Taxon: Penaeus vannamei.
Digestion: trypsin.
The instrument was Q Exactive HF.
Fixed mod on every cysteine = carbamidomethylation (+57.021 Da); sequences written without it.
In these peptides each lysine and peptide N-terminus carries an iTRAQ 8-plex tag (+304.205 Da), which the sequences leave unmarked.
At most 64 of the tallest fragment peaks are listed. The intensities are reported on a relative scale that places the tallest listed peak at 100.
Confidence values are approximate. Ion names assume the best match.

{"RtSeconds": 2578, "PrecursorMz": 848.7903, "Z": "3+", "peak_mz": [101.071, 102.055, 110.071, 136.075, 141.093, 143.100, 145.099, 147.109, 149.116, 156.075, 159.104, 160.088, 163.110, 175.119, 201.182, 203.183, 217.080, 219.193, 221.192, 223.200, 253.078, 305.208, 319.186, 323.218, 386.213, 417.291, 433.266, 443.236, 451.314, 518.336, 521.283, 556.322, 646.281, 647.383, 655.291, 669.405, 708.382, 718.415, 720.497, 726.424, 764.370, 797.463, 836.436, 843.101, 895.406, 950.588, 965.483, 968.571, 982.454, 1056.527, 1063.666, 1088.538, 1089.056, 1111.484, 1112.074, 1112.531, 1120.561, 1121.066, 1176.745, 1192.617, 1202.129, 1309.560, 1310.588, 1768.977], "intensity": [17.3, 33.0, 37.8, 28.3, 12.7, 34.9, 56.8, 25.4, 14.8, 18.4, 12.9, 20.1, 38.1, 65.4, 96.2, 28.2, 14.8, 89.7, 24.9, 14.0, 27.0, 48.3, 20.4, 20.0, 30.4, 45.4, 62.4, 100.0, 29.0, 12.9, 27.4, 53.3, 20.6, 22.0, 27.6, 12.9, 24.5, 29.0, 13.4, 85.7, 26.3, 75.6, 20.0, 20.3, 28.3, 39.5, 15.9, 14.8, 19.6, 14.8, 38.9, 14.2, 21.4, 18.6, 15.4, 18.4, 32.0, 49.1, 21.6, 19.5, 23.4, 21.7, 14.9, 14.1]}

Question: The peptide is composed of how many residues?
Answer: 16 residues.

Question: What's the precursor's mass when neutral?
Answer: M = (m/z − 1.00728) × 3 = 2543.349 Da.

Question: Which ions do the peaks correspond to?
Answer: 175.119 (y(1)), 720.497 (y(3)), 950.588 (y(5)), 1063.666 (y(6)), 1176.745 (y(7)), 1056.527 (y(15)^2), 433.266 (b(1)), 764.370 (b(4)), 895.406 (b(5)), 982.454 (b(6)), 1111.484 (b(7)), 843.101 (precursor-NH3^3), 101.071 (Imm-Q), 102.055 (Imm-E), 305.208 (cleaved tag)

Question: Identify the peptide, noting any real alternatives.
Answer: QSEDMSEEQLLTEIKR
Certainty: almost certain, 99%
Next best: -